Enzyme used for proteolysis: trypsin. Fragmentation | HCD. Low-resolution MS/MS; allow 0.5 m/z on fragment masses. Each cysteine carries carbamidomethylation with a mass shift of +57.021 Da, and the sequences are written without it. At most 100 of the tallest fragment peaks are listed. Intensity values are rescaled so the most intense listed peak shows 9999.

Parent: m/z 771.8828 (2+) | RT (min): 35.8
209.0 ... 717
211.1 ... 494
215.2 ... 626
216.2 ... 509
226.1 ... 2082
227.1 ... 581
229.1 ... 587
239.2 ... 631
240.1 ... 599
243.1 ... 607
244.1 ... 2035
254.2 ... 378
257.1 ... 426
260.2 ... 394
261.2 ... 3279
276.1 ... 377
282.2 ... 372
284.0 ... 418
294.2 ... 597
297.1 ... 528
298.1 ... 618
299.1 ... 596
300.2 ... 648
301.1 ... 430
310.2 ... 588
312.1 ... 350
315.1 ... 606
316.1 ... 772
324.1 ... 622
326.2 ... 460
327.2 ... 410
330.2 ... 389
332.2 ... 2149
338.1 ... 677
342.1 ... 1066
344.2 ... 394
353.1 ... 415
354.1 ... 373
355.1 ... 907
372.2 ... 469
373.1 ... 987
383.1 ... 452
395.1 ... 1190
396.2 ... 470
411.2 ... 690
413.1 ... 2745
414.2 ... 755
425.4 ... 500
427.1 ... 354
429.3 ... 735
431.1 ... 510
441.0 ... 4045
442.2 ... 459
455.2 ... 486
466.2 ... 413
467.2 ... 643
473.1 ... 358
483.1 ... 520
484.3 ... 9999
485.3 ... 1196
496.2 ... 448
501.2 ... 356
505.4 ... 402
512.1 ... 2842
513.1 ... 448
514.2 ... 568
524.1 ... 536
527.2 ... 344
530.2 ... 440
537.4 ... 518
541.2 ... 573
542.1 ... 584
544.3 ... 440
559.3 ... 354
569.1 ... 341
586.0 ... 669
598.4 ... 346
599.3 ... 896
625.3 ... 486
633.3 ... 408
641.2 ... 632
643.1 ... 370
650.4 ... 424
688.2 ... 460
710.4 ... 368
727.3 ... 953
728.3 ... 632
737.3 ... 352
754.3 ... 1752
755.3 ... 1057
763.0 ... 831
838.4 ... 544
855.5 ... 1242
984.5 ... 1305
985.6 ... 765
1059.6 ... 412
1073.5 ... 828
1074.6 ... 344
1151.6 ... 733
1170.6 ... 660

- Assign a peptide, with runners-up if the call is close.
  ENEWEQKDPLVR (confidence 99%)

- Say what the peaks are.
  b2-H2O at 226.1 | b2 at 244.1 | y2-NH3 at 257.1 | b3-H2O or y6-H2O++ at 355.1 | b3 at 373.1 | y4-NH3 at 467.2 | y4 at 484.3 | y4 isotope at 485.3 | b4-H2O at 541.2 | b4-NH3 at 542.1 | b4 at 559.3 | y5 at 599.3 | b5 at 688.2 | y6-NH3 at 710.4 | y6 at 727.3 | precursor-H2O++ at 763.0 | y7-NH3 at 838.4 | y7 at 855.5 | y8 at 984.5 | y8 isotope at 985.6 | y9 at 1170.6

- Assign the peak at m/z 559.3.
  The ion b4 gives the peak at m/z 559.3; it corresponds to the first 4 residues (ENEW), charge 1+.